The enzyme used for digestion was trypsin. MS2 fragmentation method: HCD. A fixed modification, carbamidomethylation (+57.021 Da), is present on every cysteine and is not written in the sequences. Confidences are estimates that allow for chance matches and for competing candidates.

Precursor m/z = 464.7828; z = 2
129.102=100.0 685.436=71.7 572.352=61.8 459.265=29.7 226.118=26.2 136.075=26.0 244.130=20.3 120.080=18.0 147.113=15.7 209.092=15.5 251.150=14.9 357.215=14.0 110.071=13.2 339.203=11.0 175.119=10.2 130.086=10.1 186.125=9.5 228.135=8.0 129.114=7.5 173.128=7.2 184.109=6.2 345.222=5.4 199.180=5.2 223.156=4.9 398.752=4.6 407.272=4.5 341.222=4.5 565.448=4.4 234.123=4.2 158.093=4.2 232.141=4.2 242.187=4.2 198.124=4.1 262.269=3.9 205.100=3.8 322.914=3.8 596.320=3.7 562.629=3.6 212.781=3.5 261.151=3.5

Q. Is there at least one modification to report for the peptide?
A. No modifications to list.

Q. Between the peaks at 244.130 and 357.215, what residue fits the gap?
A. The spacing of 113.085 matches leucine or isoleucine (L/I), whose residue mass is 113.084.

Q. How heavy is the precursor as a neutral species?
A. The m/z less the proton mass (1.00728), all multiplied by 2, is 927.551 Da.

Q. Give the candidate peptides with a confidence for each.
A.
#1 DKLINIGR: 0.99

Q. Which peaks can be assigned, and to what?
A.
129.11	immonium R
158.09	y1-NH3
175.12	y1
226.12	b2-H2O
228.14	int IN
232.14	y2
242.19	int KL
244.13	b2
339.20	b3-H2O
341.22	int LIN
345.22	y3
357.22	b3
398.75	y7-NH3++
407.27	y7++
459.27	y4
572.35	y5
685.44	y6

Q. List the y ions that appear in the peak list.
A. y1, y2, y3, y4, y5, y6 and y7.

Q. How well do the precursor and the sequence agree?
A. From the calculated m/z, 464.7824, an error of +0.9 ppm follows.